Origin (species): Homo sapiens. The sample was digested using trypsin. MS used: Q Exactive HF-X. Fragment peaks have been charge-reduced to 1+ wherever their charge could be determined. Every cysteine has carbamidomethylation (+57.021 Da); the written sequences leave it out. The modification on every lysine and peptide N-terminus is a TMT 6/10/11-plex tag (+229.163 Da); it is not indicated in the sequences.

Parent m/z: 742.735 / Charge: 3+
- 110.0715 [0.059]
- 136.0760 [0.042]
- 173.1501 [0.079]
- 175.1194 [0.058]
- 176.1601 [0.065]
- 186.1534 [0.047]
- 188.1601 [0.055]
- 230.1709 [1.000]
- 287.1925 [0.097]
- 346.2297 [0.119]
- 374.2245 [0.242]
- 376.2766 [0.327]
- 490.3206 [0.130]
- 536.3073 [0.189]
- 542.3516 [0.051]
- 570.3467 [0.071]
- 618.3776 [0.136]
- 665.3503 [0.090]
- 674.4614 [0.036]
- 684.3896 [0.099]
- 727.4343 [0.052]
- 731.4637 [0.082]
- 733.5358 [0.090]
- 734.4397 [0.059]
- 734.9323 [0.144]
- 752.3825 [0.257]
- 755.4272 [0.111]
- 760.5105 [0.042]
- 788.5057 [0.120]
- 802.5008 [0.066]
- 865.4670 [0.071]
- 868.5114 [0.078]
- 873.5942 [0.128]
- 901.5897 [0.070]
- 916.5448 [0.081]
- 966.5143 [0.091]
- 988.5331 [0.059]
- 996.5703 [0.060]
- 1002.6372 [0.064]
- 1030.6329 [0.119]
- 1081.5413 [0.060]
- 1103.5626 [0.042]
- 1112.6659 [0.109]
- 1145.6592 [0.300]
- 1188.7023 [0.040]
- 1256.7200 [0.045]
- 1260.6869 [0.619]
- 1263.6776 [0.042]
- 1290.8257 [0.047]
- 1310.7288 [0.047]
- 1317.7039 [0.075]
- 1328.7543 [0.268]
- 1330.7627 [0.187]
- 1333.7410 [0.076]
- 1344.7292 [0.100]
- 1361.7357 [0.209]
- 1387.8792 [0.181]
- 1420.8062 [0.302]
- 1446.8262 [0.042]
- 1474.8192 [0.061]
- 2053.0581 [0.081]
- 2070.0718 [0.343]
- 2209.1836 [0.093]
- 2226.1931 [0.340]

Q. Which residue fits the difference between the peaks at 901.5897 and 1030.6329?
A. Measured gap 129.0432 versus residue mass 129.0426: a match to glutamate (E).

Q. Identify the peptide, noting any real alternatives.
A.
#1 SKNLEDDTLSECK | firm, 99%

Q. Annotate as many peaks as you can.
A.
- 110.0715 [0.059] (?)
- 136.0760 [0.042] (?)
- 173.1501 [0.079] (?)
- 175.1194 [0.058] (?)
- 176.1601 [0.065] (?)
- 186.1534 [0.047] (?)
- 188.1601 [0.055] (?)
- 230.1709 [1.000] (whole tag)
- 287.1925 [0.097] (?)
- 346.2297 [0.119] (?)
- 374.2245 [0.242] (?)
- 376.2766 [0.327] (y1)
- 490.3206 [0.130] (?)
- 536.3073 [0.189] (y2)
- 542.3516 [0.051] (?)
- 570.3467 [0.071] (?)
- 618.3776 [0.136] (?)
- 665.3503 [0.090] (y3)
- 674.4614 [0.036] (b2)
- 684.3896 [0.099] (?)
- 727.4343 [0.052] (?)
- 731.4637 [0.082] (?)
- 733.5358 [0.090] (?)
- 734.4397 [0.059] (?)
- 734.9323 [0.144] (?)
- 752.3825 [0.257] (y4)
- 755.4272 [0.111] (?)
- 760.5105 [0.042] (a3)
- 788.5057 [0.120] (b3)
- 802.5008 [0.066] (?)
- 865.4670 [0.071] (y5)
- 868.5114 [0.078] (?)
- 873.5942 [0.128] (a4)
- 901.5897 [0.070] (b4)
- 916.5448 [0.081] (?)
- 966.5143 [0.091] (y6)
- 988.5331 [0.059] (?)
- 996.5703 [0.060] (?)
- 1002.6372 [0.064] (a5)
- 1030.6329 [0.119] (b5)
- 1081.5413 [0.060] (y7)
- 1103.5626 [0.042] (?)
- 1112.6659 [0.109] (?)
- 1145.6592 [0.300] (b6)
- 1188.7023 [0.040] (?)
- 1256.7200 [0.045] (?)
- 1260.6869 [0.619] (b7)
- 1263.6776 [0.042] (?)
- 1290.8257 [0.047] (?)
- 1310.7288 [0.047] (?)
- 1317.7039 [0.075] (?)
- 1328.7543 [0.268] (?)
- 1330.7627 [0.187] (?)
- 1333.7410 [0.076] (a8)
- 1344.7292 [0.100] (?)
- 1361.7357 [0.209] (b8)
- 1387.8792 [0.181] (?)
- 1420.8062 [0.302] (?)
- 1446.8262 [0.042] (a9)
- 1474.8192 [0.061] (b9)
- 2053.0581 [0.081] (?)
- 2070.0718 [0.343] (?)
- 2209.1836 [0.093] (?)
- 2226.1931 [0.340] (parent)

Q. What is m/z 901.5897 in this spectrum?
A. The m/z 901.5897 peak is b4, meaning the first 4 residues (SKNL), charge 1+.

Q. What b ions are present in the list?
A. b2, b3, b4, b5, b6, b7, b8 and b9.